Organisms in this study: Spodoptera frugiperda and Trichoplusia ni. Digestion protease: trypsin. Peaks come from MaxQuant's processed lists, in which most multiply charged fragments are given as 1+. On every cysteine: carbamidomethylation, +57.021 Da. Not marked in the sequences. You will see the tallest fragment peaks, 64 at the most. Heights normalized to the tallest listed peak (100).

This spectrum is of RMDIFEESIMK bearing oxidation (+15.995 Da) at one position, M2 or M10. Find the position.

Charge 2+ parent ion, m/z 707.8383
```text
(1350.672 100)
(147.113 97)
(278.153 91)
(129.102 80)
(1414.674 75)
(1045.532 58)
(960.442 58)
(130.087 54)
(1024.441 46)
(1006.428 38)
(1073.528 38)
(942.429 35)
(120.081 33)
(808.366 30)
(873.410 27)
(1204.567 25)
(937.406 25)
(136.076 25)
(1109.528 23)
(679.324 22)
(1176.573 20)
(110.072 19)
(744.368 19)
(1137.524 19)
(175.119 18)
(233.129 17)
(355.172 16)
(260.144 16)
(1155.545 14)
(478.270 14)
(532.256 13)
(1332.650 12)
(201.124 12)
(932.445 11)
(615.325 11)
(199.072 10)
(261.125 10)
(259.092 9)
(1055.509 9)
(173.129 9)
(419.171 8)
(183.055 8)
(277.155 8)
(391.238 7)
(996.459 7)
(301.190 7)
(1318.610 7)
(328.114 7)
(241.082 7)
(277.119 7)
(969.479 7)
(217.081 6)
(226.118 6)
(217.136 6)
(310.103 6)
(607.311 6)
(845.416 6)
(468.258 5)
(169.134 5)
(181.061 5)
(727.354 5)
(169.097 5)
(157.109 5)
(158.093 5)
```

The site is M2: RM(+15.99)DIFEESIMK. Placement on M2 fits y2+ at 278.153, b6+ at 808.366 and b8+ at 1024.441; placement on M10 does not.

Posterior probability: 99%
Fragment matches: imm. F 120.081 | y1-H2O+ 129.102 | y1-NH3+ 130.087 | y1+ 147.113 | y2-H2O+ 260.144 | y2-NH3+ 261.125 | y2+ 278.153 | b3-CH4SO+ 355.172 | y3+ 391.238 | b3+ 419.171 | b4-CH4SO+ 468.258 | y4+ 478.270 | b4+ 532.256 | y5+ 607.311 | b5-CH4SO+ 615.325 | b5+ 679.324 | b6-CH4SO+ 744.368 | b6+ 808.366 | b7-CH4SO+ 873.410 | b7+ 937.406 | b8-CH4SO+ 960.442 | b8-H2O+ 1006.428 | b8+ 1024.441 | b9-CH4SO+ 1073.528 | a9+ 1109.528 | b9+ 1137.524 | b10-CH4SO+ 1204.567 | precursor+ 1414.674